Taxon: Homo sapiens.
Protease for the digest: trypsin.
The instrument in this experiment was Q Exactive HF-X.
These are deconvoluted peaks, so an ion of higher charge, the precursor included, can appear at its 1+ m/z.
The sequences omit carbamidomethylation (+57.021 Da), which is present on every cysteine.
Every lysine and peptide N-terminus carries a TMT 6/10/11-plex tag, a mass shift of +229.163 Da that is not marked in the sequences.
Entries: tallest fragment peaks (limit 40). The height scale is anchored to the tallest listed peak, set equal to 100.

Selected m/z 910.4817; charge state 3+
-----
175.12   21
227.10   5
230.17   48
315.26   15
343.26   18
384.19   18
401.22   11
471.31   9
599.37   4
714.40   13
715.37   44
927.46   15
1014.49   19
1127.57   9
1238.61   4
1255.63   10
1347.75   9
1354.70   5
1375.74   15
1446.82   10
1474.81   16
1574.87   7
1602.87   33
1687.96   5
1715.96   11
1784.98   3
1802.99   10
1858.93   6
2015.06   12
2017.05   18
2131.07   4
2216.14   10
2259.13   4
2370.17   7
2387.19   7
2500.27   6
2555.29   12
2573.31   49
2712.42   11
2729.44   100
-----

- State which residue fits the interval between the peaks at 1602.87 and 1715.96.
  Between the peaks lies a gap of 113.09, matching leucine or isoleucine (L/I), for which the residue mass is 113.08.

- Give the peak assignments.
  175.12 → y1 +R
401.22 → y3 +PE
715.37 → y7
927.46 → y9 +PD
1014.49 → y10 +S
1127.57 → y11 +I
1255.63 → y12 +Q
1354.70 → y13 +V
2131.07 → y18
2259.13 → y19 +Q
2387.19 → y20 +Q
343.26 → b1 +I
471.31 → b2 +Q
599.37 → b3 +Q
714.40 → b4 +D
1375.74 → b8
1474.81 → b9 +V
1602.87 → b10 +Q
1715.96 → b11 +I
1802.99 → b12 +S
2015.06 → b14 +PD
2216.14 → b17 +SGG
384.19 → y3-NH3
1238.61 → y12-NH3
2370.17 → y20-NH3
1784.98 → b12-H2O
315.26 → a1
1347.75 → a8
1446.82 → a9
1574.87 → a10
1687.96 → a11
2729.44 → precursor
227.10 → internal PE
230.17 → cleaved tag

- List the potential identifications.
  IQQDSGCKVQISPDSGGLPER 99%